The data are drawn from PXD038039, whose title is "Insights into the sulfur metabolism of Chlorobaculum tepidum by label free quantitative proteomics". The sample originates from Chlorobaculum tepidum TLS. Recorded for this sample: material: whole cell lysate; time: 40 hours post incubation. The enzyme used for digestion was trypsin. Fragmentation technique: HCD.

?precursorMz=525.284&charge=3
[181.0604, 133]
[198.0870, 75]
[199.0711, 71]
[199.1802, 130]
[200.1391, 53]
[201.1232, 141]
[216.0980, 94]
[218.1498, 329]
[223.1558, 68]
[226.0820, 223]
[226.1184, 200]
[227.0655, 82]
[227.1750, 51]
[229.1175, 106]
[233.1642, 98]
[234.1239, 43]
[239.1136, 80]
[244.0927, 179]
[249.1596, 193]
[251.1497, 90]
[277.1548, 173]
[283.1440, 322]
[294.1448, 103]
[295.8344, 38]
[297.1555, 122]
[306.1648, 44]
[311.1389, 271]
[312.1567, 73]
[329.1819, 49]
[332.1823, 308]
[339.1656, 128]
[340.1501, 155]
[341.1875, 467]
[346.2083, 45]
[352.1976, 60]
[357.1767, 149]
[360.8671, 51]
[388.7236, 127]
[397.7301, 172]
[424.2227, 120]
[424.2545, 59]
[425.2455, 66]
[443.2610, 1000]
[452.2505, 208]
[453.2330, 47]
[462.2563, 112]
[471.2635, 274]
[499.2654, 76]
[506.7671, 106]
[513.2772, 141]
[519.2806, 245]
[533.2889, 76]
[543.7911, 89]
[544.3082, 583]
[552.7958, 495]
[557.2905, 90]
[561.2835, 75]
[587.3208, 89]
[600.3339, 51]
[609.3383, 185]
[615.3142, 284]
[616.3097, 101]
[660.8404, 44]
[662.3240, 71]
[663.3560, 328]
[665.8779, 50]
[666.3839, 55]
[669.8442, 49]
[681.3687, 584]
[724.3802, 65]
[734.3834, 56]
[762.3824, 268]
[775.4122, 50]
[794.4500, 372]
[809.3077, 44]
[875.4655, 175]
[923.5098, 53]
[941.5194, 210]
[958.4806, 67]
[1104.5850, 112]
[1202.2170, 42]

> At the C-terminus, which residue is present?
K = lysine.

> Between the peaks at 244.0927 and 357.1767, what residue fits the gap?
The spacing of 113.0840 matches leucine or isoleucine (L/I), whose residue mass is 113.0841.

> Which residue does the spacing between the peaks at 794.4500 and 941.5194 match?
A residue mass of 147.0684, that of phenylalanine (F), matches the observed gap of 147.0694.

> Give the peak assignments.
218.1498 [y2] | 346.2083 [y3] | 443.2610 [y4] | 544.3082 [y5] | 681.3687 [y6] | 341.1875 [y6++] | 794.4500 [y7] | 397.7301 [y7++] | 941.5194 [y8] | 471.2635 [y8++] | 1104.5850 [y9] | 552.7958 [y9++] | 609.3383 [y10++] | 665.8779 [y11++] | 244.0927 [b2] | 357.1767 [b3] | 200.1391 [y2-H2O] | 201.1232 [y2-NH3] | 663.3560 [y6-H2O] | 332.1823 [y6-H2O++] | 388.7236 [y7-H2O++] | 923.5098 [y8-H2O] | 462.2563 [y8-H2O++] | 543.7911 [y9-H2O++] | 600.3339 [y10-H2O++] | 226.0820 [b2-H2O] | 227.0655 [b2-NH3] | 339.1656 [b3-H2O] | 340.1501 [b3-NH3] | 452.2505 [b4-H2O] | 453.2330 [b4-NH3] | 615.3142 [b5-H2O] | 762.3824 [b6-H2O] | 875.4655 [b7-H2O] | 506.7671 [b8-H2O++] | 557.2905 [b9-H2O++] | 669.8442 [b11-H2O++] | 216.0980 [a2] | 329.1819 [a3] | 519.2806 [precursor-H2O+++] | 199.1802 [int LL-CO] | 223.1558 [int LH-CO] | 226.1184 [int PQ] | 227.1750 [int LL] | 229.1175 [int DL] | 239.1136 [int HT] | 249.1596 [int LY-CO] | 251.1497 [int LH] | 277.1548 [int LY] | 283.1440 [int YF-CO] | 297.1555 [int PQA] | 311.1389 [int YF] | 352.1976 [int LHT] | 424.2227 [int LYF] | 499.2654 [int FLHT] | 561.2835 [int YFLH] | 666.3839 [y11++ M+1]

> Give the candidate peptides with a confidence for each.
* QDLLYFLHTPQAK (prob. 99%)

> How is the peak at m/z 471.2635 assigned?
The peak at m/z 471.2635 is y8++: the last 8 residues (FLHTPQAK), charge 2+.